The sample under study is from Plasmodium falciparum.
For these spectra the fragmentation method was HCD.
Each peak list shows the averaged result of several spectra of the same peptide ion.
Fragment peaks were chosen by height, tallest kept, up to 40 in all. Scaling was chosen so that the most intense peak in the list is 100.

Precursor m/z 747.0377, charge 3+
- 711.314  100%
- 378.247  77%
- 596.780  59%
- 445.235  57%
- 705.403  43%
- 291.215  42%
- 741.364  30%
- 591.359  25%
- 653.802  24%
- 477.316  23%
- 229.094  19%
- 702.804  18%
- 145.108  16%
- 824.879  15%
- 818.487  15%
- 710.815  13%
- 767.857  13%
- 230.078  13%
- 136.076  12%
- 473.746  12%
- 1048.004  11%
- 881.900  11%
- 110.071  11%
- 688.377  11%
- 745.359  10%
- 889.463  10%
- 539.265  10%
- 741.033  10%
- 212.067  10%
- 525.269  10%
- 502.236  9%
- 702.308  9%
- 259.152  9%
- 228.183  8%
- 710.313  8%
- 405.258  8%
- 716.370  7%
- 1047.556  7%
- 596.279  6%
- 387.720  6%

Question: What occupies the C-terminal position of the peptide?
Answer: K (lysine).

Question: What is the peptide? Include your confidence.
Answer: (+144.10)-NNEK(+144.10)DGMDNDINNVSK(+144.10)
Posterior probability: 0.99

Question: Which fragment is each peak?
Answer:
145.11 cleaved tag
229.09 internal-NN
230.08 internal-DN
259.15 b1+
291.22 y1+
378.25 y2+
387.72 b4++
445.24 b5++
473.75 b6++
477.32 y3+
502.24 b3+
539.27 b7++
591.36 y4+
596.78 b8++
653.80 b9++
688.38 y5-NH3+
702.31 b10-H2O++
702.80 b10-NH3++
705.40 y5+
711.31 b10++
741.03 precursor-H2O+++
741.36 precursor-NH3+++
767.86 b11++
818.49 y6+
824.88 b12++
881.90 b13++
889.46 b5+
1047.56 y8+

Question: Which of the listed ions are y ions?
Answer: y1, y2, y3, y4, y5, y6 and y8.

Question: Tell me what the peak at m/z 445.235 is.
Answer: m/z 445.235 is identified as b5++, representing the first 5 residues (NNEKD), charge 2+.